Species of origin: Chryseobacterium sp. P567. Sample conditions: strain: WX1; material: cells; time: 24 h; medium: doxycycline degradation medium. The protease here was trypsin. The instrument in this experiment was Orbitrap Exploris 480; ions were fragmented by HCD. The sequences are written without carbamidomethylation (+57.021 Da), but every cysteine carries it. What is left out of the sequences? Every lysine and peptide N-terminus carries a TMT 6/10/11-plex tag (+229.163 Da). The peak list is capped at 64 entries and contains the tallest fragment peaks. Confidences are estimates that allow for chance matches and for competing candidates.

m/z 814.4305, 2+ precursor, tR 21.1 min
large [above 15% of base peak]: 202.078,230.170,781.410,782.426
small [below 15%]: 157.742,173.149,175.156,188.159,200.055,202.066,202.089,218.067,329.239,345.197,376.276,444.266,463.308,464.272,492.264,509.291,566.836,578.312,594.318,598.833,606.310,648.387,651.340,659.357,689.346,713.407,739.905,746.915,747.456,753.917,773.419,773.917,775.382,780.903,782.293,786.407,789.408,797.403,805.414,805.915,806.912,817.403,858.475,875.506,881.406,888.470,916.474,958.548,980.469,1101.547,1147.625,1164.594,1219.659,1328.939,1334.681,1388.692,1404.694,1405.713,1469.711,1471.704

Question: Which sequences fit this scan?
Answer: DFNM[+15.9949]QVGQSK
Estimated confidence: 99%

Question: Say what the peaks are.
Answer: 230.170 = whole tag | 345.197 = b1 | 376.276 = y1 | 463.308 = y2 | 464.272 = a2 | 492.264 = b2 | 578.312 = a3 | 606.310 = b3 | 648.387 = y4 | 689.346 = b4-CH4SO | 747.456 = y5 | 782.426 = prec-CH4SO^2 | 805.915 = prec-NH3^2 | 817.403 = b5-CH4SO | 875.506 = y6 | 881.406 = b5 | 916.474 = b6-CH4SO | 958.548 = y7-CH4SO | 980.469 = b6 | 1101.547 = b8-CH4SO | 1219.659 = y9-CH4SO

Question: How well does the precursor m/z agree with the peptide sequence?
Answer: The theoretical value, m/z 814.4293, yields a relative error of +1.4 ppm.